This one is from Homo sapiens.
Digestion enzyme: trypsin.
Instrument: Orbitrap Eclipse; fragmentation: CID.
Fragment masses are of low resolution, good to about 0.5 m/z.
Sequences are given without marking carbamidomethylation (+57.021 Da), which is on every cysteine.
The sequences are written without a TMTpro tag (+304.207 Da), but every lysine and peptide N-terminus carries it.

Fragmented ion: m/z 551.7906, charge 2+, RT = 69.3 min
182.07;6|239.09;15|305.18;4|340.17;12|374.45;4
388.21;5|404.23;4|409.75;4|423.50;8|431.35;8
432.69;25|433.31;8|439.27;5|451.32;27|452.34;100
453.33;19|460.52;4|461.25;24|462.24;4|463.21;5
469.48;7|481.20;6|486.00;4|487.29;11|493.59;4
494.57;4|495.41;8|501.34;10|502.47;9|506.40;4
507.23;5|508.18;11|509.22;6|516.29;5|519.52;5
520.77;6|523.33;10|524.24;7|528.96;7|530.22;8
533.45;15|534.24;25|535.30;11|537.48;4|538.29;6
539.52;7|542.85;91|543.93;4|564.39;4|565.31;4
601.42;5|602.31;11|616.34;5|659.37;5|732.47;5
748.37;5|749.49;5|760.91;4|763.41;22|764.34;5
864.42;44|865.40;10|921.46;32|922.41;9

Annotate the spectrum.
542.85 is parent-H2O^2, 864.42 is b5, 921.46 is b6, 763.41 is b4, 239.09 is y2, 340.17 is y3, 487.29 is y4, 602.31 is y5, 501.34 is b2, 865.40 is b5 iso1, 922.41 is b6 iso1, 182.07 is y1, 764.34 is b4 iso1, 616.34 is b3

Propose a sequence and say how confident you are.
PVDFTGY (secure, 98%)

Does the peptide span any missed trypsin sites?
Missed sites: 0.

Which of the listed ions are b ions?
b2, b3, b4, b5 and b6.